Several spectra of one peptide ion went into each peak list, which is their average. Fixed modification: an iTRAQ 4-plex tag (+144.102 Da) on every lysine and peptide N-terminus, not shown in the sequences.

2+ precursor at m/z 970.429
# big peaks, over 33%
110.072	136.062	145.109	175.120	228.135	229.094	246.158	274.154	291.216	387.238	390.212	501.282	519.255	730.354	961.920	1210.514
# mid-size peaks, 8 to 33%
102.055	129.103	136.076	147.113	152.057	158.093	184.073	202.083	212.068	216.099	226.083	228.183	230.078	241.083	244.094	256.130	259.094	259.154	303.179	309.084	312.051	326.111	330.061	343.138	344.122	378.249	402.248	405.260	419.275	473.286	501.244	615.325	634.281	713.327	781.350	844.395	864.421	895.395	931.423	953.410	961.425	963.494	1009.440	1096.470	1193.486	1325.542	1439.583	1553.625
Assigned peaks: y1 at 175.120, y2 at 303.179, y3 at 390.212, y4 at 519.255, y5 at 634.281, y6 at 781.350, y7 at 895.395, y8 at 1009.440, y9 at 1096.470, y10 at 1210.514, y11 at 1325.542, y12 at 1439.583, y13 at 1553.625, b1 at 274.154, b2 at 387.238, b3 at 501.282, b4 at 615.325, b5 at 730.354, b6 at 844.395, b7 at 931.423, y1-NH3 at 158.093, y4-H2O at 501.244, y10-NH3 at 1193.486, b5-NH3 at 713.327, a1 at 246.158, a3 at 473.286, p-H2O++ at 961.425, p-NH3++ at 961.920, internal NS-H2O at 184.073, internal NS at 202.083, internal SQ at 216.099, internal LN at 228.135, internal NN at 229.094, internal ND at 230.078, internal NND at 344.122, imm. E at 102.055, intact tag at 145.109
Top candidate: ELNNDNSNNFDESQR (secure, 99%)
Mods: only the fixed ones; Residues whose order the peaks leave open: none

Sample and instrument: Species sampled: Plasmodium falciparum. The fragments were produced by HCD.